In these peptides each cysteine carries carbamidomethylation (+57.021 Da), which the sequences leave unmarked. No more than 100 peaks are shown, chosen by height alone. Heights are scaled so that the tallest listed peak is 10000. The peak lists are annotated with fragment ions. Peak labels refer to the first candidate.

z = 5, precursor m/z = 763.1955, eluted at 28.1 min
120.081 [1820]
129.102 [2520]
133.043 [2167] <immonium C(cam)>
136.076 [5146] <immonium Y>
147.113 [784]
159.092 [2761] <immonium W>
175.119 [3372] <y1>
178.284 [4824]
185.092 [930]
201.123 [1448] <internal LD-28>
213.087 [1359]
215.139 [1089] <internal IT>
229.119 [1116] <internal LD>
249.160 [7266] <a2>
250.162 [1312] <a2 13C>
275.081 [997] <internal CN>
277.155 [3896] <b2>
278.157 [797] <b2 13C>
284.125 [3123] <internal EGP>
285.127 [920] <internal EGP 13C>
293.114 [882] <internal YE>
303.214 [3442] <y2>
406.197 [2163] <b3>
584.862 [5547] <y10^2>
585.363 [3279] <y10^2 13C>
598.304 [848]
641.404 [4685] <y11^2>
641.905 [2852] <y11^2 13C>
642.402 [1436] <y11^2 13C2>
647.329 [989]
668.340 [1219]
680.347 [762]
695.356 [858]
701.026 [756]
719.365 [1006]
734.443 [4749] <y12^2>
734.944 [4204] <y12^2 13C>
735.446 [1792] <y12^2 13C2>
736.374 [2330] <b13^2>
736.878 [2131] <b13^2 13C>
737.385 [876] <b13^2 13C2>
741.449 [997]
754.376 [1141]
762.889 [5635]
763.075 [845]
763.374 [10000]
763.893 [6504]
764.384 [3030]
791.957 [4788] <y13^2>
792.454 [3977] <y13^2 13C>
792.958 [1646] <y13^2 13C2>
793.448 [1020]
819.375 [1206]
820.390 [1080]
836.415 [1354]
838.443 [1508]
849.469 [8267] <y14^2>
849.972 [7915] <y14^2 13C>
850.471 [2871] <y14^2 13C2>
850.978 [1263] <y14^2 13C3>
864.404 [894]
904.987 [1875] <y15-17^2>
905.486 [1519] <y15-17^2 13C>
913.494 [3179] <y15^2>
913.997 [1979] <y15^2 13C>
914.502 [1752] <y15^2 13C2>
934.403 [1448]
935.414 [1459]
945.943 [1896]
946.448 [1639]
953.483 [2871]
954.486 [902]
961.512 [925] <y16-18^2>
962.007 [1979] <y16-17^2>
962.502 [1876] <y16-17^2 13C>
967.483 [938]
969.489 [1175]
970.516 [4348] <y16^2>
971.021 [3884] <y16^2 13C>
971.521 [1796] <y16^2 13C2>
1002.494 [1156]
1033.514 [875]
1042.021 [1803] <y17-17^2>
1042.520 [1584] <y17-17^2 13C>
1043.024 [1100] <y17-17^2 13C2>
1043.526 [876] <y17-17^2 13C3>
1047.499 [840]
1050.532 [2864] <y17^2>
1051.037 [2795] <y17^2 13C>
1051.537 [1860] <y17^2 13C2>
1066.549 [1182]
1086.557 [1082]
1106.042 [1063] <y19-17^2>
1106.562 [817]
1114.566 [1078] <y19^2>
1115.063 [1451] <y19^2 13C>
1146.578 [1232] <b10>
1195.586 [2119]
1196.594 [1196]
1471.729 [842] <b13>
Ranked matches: {"LYELDGLREGPIDLGACNQDDWITAVRPVIEKR": 0.99}
Formula: C167H267N47O53S | Theoretical neutral mass: 3810.9363 Da | Intensity explained: 67% | Bond coverage: 15 of 32 | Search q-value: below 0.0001 | Protein match: Ubiquitin carboxyl-terminal hydrolase isozyme L5 (Uchl5, Q9WUP7) | Taxon: Mus musculus | Observed mass: 3810.941 Da | Residues whose order the peaks leave open: L1-Y2, L4-G10, P11-D13, G15-A16, T24-E31

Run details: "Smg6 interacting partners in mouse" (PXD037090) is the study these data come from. Sample from Mus musculus. Conditions of this sample: material: chromatoid body from testis; genotype: control (Smg6 floxed, Ngn3-Cre negative); extract: DDX4 immunoprecipitation (chromatoid body isolation). Proteins were subjected to digestion with trypsin. Recorded with HCD fragmentation (instrument: LTQ Orbitrap Elite).